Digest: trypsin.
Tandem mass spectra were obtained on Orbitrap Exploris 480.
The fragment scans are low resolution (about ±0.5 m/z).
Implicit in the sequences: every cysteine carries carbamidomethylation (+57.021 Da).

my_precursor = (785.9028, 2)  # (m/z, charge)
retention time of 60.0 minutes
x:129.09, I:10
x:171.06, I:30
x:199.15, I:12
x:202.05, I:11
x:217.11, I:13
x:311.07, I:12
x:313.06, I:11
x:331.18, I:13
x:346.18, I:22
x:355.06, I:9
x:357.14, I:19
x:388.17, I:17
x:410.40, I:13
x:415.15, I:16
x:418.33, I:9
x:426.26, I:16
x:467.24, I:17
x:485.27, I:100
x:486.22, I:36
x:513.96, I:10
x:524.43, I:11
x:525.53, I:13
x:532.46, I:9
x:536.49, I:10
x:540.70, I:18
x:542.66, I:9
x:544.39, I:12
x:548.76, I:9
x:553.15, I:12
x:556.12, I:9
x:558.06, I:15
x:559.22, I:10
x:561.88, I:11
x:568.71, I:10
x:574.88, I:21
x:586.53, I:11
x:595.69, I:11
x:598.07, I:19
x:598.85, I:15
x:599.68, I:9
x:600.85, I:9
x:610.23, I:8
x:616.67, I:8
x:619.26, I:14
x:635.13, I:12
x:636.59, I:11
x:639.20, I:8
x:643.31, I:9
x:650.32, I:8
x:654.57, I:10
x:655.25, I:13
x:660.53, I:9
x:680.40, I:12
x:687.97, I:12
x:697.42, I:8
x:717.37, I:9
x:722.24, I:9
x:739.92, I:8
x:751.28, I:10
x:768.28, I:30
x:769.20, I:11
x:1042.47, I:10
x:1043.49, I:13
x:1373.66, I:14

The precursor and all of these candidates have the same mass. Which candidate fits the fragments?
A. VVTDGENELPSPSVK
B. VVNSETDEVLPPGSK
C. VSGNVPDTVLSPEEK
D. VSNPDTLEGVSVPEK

B. Matching b and y ions: 5 for A, 8 for B, 1 for C and 1 for D.

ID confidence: almost certain
What each peak is:
129.09 → y1-H2O
171.06 → a2
199.15 → b2
217.11 → y2-NH3
313.06 → b3
388.17 → y4
467.24 → y5-H2O
485.27 → y5
486.22 → y5 13C
586.53 → y11++
680.40 → y7-NH3
697.42 → y7
1042.47 → y10